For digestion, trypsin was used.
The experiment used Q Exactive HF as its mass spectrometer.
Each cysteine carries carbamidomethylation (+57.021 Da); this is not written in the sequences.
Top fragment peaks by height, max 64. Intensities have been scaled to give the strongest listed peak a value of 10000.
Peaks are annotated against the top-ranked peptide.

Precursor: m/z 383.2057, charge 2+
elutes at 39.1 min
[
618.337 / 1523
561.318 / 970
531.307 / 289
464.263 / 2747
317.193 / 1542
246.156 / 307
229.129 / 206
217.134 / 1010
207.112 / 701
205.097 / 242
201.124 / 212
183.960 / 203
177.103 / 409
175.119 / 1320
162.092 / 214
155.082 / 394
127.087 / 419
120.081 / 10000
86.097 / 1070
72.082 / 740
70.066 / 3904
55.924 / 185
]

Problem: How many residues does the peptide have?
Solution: 7 residues in total.

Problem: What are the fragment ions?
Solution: 175.119 -> y1 | 246.156 -> y2 | 317.193 -> y3 | 464.263 -> y4 | 561.318 -> y5 | 618.337 -> y6 | 205.097 -> b2 | 229.129 -> y2-NH3 | 177.103 -> a2 | 127.087 -> int(GP-CO) | 155.082 -> int(GP) | 70.066 -> imm. P | 120.081 -> imm. F

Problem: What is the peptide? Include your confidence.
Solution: FGPFAAR [99%]